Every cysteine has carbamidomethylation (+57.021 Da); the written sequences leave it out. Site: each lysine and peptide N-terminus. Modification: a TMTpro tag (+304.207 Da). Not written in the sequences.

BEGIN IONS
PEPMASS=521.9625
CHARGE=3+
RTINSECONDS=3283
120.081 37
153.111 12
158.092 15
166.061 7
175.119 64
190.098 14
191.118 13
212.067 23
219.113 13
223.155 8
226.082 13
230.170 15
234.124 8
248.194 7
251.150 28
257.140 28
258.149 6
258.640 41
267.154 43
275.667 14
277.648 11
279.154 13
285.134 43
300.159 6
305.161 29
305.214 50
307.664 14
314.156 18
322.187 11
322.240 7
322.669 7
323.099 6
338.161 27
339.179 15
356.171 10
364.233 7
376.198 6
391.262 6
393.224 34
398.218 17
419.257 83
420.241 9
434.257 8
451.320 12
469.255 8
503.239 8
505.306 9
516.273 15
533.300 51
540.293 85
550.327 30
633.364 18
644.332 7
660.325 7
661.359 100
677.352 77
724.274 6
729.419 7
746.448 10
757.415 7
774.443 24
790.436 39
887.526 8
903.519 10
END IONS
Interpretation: NNQLLHFAFR
Match probability: 0.99
Next best: nothing close
Calculated mass: 1562.8642 Da | Precursor error: +0.9 ppm | Intensity explained: 72% | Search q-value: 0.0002 | Precursor neutral mass: 1562.866 Da
Identified fragments: 175.119 (y(1) +R); 322.187 (y(2) +F); 393.224 (y(3) +A); 540.293 (y(4) +F); 677.352 (y(5) +H); 339.179 (y(5) 2+); 790.436 (y(6) +L); 903.519 (y(7) +L); 419.257 (b(1) +N); 533.300 (b(2) +N); 661.359 (b(3) +Q); 774.443 (b(4) +L); 887.526 (b(5) +L); 158.092 (y(1)-NH3); 305.161 (y(2)-NH3); 376.198 (y(3)-NH3); 660.325 (y(5)-NH3); 516.273 (b(2)-NH3); 644.332 (b(3)-NH3); 757.415 (b(4)-NH3); 391.262 (a(1)); 505.306 (a(2)); 633.364 (a(3)); 746.448 (a(4)); 191.118 (int(FA-CO)); 219.113 (int(FA)); 223.155 (int(LH-CO)); 251.150 (int(LH)); 257.140 (int(HF-CO)); 285.134 (int(HF)); 356.171 (int(HFA)); 364.233 (int(LLH)); 398.218 (int(LHF)); 469.255 (int(LHFA)); 503.239 (int(HFAF)); 120.081 (imm F); 305.214 (whole tag)

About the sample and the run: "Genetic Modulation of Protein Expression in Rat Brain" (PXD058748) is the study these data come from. The sample comes from Rattus norvegicus. Recorded for this sample: material: whole brain. Protease for the digest: trypsin. Instrument: Orbitrap Fusion, HCD.